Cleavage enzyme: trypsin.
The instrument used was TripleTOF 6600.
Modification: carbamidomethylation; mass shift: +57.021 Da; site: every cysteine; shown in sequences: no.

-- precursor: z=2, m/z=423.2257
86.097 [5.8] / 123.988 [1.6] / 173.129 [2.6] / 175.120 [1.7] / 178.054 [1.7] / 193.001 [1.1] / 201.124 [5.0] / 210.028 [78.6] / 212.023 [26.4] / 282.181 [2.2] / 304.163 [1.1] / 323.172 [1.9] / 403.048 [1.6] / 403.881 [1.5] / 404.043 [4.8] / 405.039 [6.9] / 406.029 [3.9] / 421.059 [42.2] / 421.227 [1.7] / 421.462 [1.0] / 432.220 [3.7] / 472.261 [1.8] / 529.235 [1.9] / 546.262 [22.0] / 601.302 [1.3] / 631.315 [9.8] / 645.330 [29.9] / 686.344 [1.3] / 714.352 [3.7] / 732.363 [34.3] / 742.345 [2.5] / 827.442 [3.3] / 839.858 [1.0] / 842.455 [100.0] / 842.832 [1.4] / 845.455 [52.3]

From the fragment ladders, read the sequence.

The precursor sits at m/z 423.2257 with charge 2+, so the neutral mass is 844.437 Da.

For the y series, read from the C-terminus and start from water plus a proton (19.018):
y1 175.120: +156.102 = R
y2 304.163: +129.043 = E
y3 432.220: +128.057 = Q
y4 546.262: +114.042 = N
y5 645.330: +99.068 = V
y6 732.363: +87.033 = S
Spacing between the final y ion and MH+: 113.08 = L/I

The spectrum matches LSVNQER, whose calculated mass is 844.440 Da. Note that the steps do not separate L from I.

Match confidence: very high
Peak labels: {"86.10": "immonium L/I", "173.13": "a2", "175.12": "y1", "201.12": "b2", "282.18": "b3-H2O", "304.16": "y2", "323.17": "y5²⁺", "432.22": "y3", "529.24": "y4-NH3", "546.26": "y4", "645.33": "y5", "714.35": "y6-H2O", "732.36": "y6"}